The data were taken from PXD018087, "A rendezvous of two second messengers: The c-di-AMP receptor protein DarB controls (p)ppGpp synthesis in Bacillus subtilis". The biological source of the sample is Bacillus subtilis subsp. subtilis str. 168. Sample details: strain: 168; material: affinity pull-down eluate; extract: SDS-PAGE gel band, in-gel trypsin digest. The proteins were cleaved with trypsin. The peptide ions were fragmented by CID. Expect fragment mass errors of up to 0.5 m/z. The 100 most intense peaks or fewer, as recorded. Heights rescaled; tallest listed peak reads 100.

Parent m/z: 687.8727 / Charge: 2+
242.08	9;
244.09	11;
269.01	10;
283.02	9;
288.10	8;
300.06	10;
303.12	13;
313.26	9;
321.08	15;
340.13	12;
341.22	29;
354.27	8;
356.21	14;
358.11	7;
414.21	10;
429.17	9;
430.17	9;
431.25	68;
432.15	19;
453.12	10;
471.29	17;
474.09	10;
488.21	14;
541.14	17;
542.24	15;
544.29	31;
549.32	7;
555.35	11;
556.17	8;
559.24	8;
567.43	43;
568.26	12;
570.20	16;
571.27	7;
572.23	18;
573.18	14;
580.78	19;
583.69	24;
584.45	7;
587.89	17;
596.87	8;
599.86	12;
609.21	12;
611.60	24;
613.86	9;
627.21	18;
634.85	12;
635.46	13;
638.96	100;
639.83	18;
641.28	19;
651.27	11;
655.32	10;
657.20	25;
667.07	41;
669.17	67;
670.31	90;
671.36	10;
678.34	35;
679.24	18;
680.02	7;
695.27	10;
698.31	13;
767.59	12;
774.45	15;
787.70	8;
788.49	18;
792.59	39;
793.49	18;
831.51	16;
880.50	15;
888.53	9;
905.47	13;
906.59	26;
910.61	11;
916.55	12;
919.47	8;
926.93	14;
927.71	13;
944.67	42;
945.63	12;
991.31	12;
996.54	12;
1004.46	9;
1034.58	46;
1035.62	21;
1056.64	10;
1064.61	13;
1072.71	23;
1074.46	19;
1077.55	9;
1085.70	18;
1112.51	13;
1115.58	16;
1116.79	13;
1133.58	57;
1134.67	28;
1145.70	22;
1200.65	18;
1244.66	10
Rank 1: LQVELTM(+15.99)IQQR, probability 99%
Theoretical neutral mass: 1373.7337 Da; Share of listed intensity explained: 30%; Cleavages seen: 8 of 10; Species: Bacillus subtilis; Measured neutral mass: 1373.731 Da
Identified fragments: 242.08 (b(2)), 303.12 (y(2)), 313.26 (a(3)), 341.22 (b(3)), 414.21 (y(3)-NH3), 431.25 (y(3)), 432.15 (y(3) M+1), 544.29 (y(4)), 567.43 (y(9)²⁺), 792.59 (y(6)), 793.49 (y(6) M+1), 831.51 (b(7)), 905.47 (y(7)), 944.67 (b(8)), 945.63 (b(8) M+1), 1034.58 (y(8)), 1035.62 (y(8) M+1), 1072.71 (b(9)), 1133.58 (y(9)), 1134.67 (y(9) M+1), 1200.65 (b(10))